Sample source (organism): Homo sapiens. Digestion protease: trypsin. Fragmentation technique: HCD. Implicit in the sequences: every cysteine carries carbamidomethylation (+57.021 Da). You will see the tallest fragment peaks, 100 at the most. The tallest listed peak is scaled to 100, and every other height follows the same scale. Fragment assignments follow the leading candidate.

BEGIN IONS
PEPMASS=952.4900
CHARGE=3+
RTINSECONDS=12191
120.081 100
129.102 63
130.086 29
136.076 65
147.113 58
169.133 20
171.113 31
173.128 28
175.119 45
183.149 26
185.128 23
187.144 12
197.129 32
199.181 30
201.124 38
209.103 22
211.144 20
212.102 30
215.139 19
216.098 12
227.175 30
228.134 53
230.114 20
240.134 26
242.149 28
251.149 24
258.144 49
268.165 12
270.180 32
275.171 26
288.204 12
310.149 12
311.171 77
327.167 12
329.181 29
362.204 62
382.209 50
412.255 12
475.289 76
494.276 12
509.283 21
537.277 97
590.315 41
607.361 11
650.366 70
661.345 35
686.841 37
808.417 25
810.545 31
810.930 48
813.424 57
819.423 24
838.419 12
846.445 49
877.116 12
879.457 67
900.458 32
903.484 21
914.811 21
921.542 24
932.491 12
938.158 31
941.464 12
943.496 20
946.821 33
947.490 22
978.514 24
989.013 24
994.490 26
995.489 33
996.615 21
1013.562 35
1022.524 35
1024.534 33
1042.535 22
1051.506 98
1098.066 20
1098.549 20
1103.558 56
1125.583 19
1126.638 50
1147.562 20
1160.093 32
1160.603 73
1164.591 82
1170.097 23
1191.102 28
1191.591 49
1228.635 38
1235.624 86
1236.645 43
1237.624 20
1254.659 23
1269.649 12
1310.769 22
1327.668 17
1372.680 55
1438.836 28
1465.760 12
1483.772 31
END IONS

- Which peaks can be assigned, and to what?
  147.113 -> y1 | 275.171 -> y2 | 362.204 -> y3 | 475.289 -> y4 | 590.315 -> y5 | 661.345 -> y6 | 808.417 -> y7 | 879.457 -> y8 | 994.490 -> y9 | 1051.506 -> y10 | 1164.591 -> y11 | 1235.624 -> y12 | 1372.680 -> y13 | 686.841 -> y13++ | 978.514 -> y18++ | 1103.558 -> y20++ | 1160.093 -> y21++ | 1228.635 -> y22++ | 228.134 -> b2 | 329.181 -> b3 | 537.277 -> b5 | 650.366 -> b6 | 813.424 -> b7 | 900.458 -> b8 | 1126.638 -> b10 | 1483.772 -> b13 | 810.930 -> b14++ | 846.445 -> b15++ | 989.013 -> b18++ | 1024.534 -> b19++ | 1098.066 -> b20++ | 1191.102 -> b22++ | 129.102 -> y1-H2O | 130.086 -> y1-NH3 | 258.144 -> y2-NH3 | 1147.562 -> y11-NH3 | 311.171 -> b3-H2O | 382.209 -> b4-H2O | 1465.760 -> b13-H2O | 509.283 -> a5 | 946.821 -> parent-NH3+++ | 171.113 -> internal LG | 173.128 -> internal SL-CO | 185.128 -> internal AL | 187.144 -> internal LT-CO | 197.129 -> internal LT-H2O | 199.181 -> internal LL-CO | 201.124 -> internal SL | 209.103 -> internal AH | 212.102 -> internal QT-H2O | 215.139 -> internal LT | 216.098 -> internal SQ | 227.175 -> internal LL | 230.114 -> internal QT | 242.149 -> internal LQ | 251.149 -> internal HL | 310.149 -> internal TAH | 120.081 -> imm. F | 136.076 -> imm. Y | 1160.603 -> y21++ iso1

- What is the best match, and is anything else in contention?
  [Carbamyl]-ALTAHLYSLLQTQHALGDAFADLSQK
Reliability: secure

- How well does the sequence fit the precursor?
  Theory gives m/z 952.4944; the error is then -4.6 ppm.